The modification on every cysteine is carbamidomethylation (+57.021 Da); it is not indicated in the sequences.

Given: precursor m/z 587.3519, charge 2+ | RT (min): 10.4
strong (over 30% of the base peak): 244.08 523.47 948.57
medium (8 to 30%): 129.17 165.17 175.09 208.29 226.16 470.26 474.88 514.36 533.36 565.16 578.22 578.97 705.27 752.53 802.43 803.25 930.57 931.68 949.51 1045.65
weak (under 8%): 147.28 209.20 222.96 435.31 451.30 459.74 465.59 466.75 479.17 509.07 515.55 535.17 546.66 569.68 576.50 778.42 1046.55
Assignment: KPPVGPKPEPK
How sure: very high, 99%
Next best: none
Modified residues: none; Molecular formula: C55H92N14O14; Calculated mass: 1172.6917 Da; Mass error: -2.1 ppm; Share of listed intensity explained: 71%; Bonds covered: 8 of 10; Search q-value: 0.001; Taxon: Homo sapiens; Observed mass: 1172.689 Da
Explained peaks:
ion	m/z
y1-H2O	129.17
y1	147.28
b2-H2O	208.29
b2	226.16
y2	244.08
a5	451.30
y4	470.26
y9^2+	474.88
b5	479.17
b10^2+ or y10-H2O^2+	514.36
y10^2+	523.47
b6	576.50
precursor-H2O^2+	578.22
y7	752.53
b9	930.57
b9 13C	931.68
y9	948.57
y9 13C	949.51
y10	1045.65
y10 13C	1046.55

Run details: Sample origin: Homo sapiens. Recorded for this sample: run type: fraction series; strain: HCCLM3; material: cultured cells; health: hepatocellular carcinoma; medium: DMEM with 10% fetal bovine serum; extract: whole-cell lysate tryptic peptides, high-pH reversed-phase fractionated; fraction: 3. enzyme=trypsin. How were the spectra acquired? On Q Exactive HF, using HCD. Fragment tolerance: 0.5 m/z.